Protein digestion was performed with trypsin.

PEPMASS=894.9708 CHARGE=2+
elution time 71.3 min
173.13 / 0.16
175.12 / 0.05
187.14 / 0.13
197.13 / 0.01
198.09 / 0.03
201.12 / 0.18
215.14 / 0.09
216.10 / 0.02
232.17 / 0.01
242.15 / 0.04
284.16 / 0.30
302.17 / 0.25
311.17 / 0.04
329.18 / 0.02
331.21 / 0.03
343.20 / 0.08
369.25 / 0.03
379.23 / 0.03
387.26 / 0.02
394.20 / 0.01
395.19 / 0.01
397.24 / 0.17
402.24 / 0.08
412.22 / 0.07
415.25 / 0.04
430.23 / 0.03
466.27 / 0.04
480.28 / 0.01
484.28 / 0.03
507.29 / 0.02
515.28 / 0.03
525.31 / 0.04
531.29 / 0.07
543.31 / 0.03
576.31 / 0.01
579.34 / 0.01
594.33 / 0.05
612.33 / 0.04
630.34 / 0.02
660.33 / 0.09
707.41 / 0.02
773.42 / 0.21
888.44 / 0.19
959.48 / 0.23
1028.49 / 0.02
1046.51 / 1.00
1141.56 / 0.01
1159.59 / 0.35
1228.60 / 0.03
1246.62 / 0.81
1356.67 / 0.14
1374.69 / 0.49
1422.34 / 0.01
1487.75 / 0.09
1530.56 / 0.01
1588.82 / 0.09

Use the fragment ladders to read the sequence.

From precursor m/z 894.9708 and charge 2+, the neutral mass comes to 1787.927 Da.

y ions in order from the C-terminus, measured from water plus a proton (19.018):
y1 175.12: +156.10 = R
y? 331.21: +156.09 = a gap that may be R, or G + V (this step gives no order)
y? 402.24: +71.03 = A
y? 531.29: +129.05 = E
y? 660.33: +129.04 = E
y? 773.42: +113.09 = L/I
y? 888.44: +115.02 = D
y? 959.48: +71.04 = A
y? 1046.51: +87.03 = S
y? 1159.59: +113.08 = L/I
y? 1246.62: +87.03 = S
y? 1374.69: +128.07 = Q
y? 1487.75: +113.06 = L/I
y? 1588.82: +101.07 = T
Last y ion to whole peptide (MH+): 200.11 = a gap that may be L/I + S, or T + V (this step gives no order)

For the b series, read from the N-terminus and start from a proton (1.007):
b2 201.12: +200.11 = a gap that may be L/I + S, or T + V (this step gives no order)
b3 302.17: +101.05 = T
b4 415.25: +113.08 = L/I
b5 543.31: +128.06 = Q
b6 630.34: +87.03 = S

Putting the steps together: {200.11}TLQSLSADLEEA{156.09}R. This is not a full sequence. Each L may be isoleucine.

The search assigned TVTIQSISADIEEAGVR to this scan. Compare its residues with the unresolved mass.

Gap 200.11 -> TV (200.116)
Gap 156.09 -> GV (156.090)
Peptide mass: 1787.927 Da (calculated).

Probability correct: 99%
Assignments: 173.13 = a2, 175.12 = y1, 187.14 = internal-TI-28, 197.13 = internal-TI-18, 198.09 = internal-QS-18, 201.12 = b2, 215.14 = internal-TI, 216.10 = internal-QS, 242.15 = internal-IQ, 284.16 = b3-18, 302.17 = b3, 311.17 = internal-IQS-18, 329.18 = internal-IQS, 331.21 = y3, 343.20 = internal-TIQ, 387.26 = a4, 397.24 = b4-18, 402.24 = y4, 415.25 = b4, 430.23 = internal-TIQS, 525.31 = b5-18, 531.29 = y5, 543.31 = b5, 612.33 = b6-18, 630.34 = b6, 660.33 = y6, 773.42 = y7, 888.44 = y8, 959.48 = y9, 1028.49 = y10-18, 1046.51 = y10, 1159.59 = y11, 1228.60 = y12-18, 1246.62 = y12, 1356.67 = y13-18, 1374.69 = y13, 1487.75 = y14, 1588.82 = y15